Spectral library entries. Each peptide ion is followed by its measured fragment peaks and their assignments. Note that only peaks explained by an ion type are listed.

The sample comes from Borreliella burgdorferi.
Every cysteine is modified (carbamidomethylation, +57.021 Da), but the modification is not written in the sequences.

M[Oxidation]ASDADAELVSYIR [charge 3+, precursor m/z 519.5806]
102.055,0.130 "imm(E)"
136.076,0.068 "imm(Y)"
175.119,0.136 "y1"
201.087,0.041 "internal AE"
219.080,0.076 "b2"
271.177,0.057 "y2-17"
288.203,0.043 "y2"
421.139,0.059 "b4"
451.267,0.153 "y3"
492.179,0.085 "b5"
538.300,1.000 "y4"
589.199,0.042 "b6-18"
607.204,0.207 "b6"
637.368,0.752 "y5"
660.234,0.065 "b7-18"
678.242,0.131 "b7"
743.285,0.063 "b8-64"
750.452,0.312 "y6"
789.273,0.077 "b8-18"
807.285,0.238 "b8"
879.495,0.074 "y7"
920.370,0.042 "b9"
Conf.: near certain, 99%

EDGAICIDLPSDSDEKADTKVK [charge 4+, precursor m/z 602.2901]
129.102,0.468 "y1-18"
133.043,0.137 "imm(C(cam))"
147.113,0.160 "y1"
201.123,0.281 "internal ID-28"
229.118,0.134 "internal ID"
246.127,0.121 "internal IC-28"
246.181,0.120 "y2"
274.122,0.122 "internal IC"
355.125,0.219 "b4-18"
373.136,0.156 "b4"
389.149,0.297 "internal CID"
468.209,0.129 "b5-18"
473.905,0.132 "y13(3+)"
475.325,0.129 "y4"
486.220,0.141 "b5"
502.179,0.096 "internal PSDSD"
646.251,0.139 "b6"
661.388,0.107 "y6"
661.827,0.182 "y12(2+)"
710.353,1.000 "y13(2+)"
766.896,0.152 "y14(2+)"
824.408,0.112 "y15(2+)"
874.361,0.175 "b8"
1322.641,0.095 "y12"
1419.698,0.093 "y13"
Conf.: near certain, 99%

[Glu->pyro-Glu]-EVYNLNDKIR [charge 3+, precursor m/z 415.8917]
136.076,1.000 "imm(Y)"
175.119,0.191 "y1"
183.113,0.554 "a2"
200.140,0.170 "y3-17(2+)"
211.108,0.060 "b2"
228.135,0.050 "internal NL"
278.114,0.135 "internal YN"
288.204,0.112 "y2"
314.675,0.033 "y5-17(2+)"
323.189,0.090 "y5(2+)"
379.731,0.167 "y6(2+)"
428.239,0.119 "y7-17(2+)"
436.752,0.193 "y7(2+)"
509.771,0.052 "y8-17(2+)"
518.285,0.073 "y8(2+)"
531.327,0.184 "y4"
628.344,0.116 "y5-17"
645.369,0.461 "y5"
741.428,0.037 "y6-17"
758.454,0.205 "y6"
855.470,0.064 "y7-17"
872.497,0.088 "y7"
Conf.: near certain, 99%

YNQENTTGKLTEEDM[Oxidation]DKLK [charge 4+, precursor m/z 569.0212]
129.102,0.323 "y1-18"
130.086,0.049 "y1-17"
136.076,1.000 "imm(Y)"
147.113,0.104 "y1"
186.124,0.107 "internal GK"
216.098,0.040 "internal NT"
243.109,0.054 "internal NQ"
260.197,0.057 "y2"
261.087,0.069 "b2-17"
278.114,0.089 "b2"
388.293,0.082 "y3"
503.321,0.048 "y4"
586.358,0.042 "y5-64"
650.355,0.059 "y5"
683.352,0.041 "y11(2+)"
701.386,0.062 "y6-64"
702.857,0.038 "y12-18(2+)"
711.863,0.070 "y12(2+)"
762.387,0.047 "y13(2+)"
762.886,0.050 "y13(2+) isotope"
765.382,0.058 "y6"
812.913,0.045 "y14(2+)"
830.427,0.039 "y7-64"
869.931,0.047 "y15(2+)"
894.425,0.068 "y7"
959.465,0.063 "y8-64"
1023.468,0.073 "y8"
1060.516,0.081 "y9-64"
1124.515,0.143 "y9"
1173.602,0.066 "y10-64"
1237.602,0.085 "y10"
Conf.: near certain, 99%